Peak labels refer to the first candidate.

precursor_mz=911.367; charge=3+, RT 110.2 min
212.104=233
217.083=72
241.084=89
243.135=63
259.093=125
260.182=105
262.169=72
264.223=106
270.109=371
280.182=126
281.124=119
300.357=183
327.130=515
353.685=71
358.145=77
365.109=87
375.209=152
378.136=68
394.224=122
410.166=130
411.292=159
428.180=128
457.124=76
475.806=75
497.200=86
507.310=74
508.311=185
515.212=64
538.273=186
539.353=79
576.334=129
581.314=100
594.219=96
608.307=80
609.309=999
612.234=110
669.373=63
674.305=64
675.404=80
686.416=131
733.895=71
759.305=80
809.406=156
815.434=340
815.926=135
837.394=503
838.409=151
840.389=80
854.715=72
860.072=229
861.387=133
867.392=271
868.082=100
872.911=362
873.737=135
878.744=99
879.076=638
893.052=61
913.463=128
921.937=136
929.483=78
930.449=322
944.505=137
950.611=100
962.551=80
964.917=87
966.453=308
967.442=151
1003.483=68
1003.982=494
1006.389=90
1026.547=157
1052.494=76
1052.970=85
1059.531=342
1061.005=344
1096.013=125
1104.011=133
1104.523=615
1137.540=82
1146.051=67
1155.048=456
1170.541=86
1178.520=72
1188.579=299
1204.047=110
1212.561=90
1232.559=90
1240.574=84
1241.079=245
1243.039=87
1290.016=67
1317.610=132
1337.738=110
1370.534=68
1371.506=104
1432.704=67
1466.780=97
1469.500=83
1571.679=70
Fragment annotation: b5 = 609.309, y8 = 1059.531, b8 = 966.453, y9 = 1188.579, b4 = 538.273, y3 = 411.292, b3 = 375.209, y7 = 944.505, y10 = 1317.610, y5 = 686.416, y2 = 264.223, b2 = 260.182, a5 = 581.314, y4 = 539.353, int PME = 358.145, b6++ = 353.685
Candidate peptides:
- R(+6)PDYAPMES(ph)S(ph)DEEDEEFQFIK(+4)	0.99
Chemical formula: C105[13C]6H158[2H]4N26O48P2S; Intensity explained: 21%; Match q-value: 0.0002; Species: Homo sapiens; Neutral mass: 2731.079 Da; Stretches of unproven order: R1-P2, M7-E8, S9-D11, I20-K21

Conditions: Species: Homo sapiens. The study asks why CD22BBz CAR T-cells respond poorly to antigen-low leukemia, using SILAC phosphoproteomics. CD22BBz CAR Jurkat cells were co-incubated for 15 minutes with NALM6 cells expressing wild-type or low CD22. Heavy and light CAR-Jurkat cells were mixed per replicate, with label-flip in two of four replicates. Recorded for this sample: strain: Jurkat (CD22BBz CAR clone) co-incubated with NALM6; material: cells; time: 15 min co-incubation; extract: phosphopeptides (TiO2 and Fe-NTA enrichment); fraction: high pH fraction 6. The enzyme used for digestion was trypsin. These are HCD spectra acquired on Q Exactive HF-X.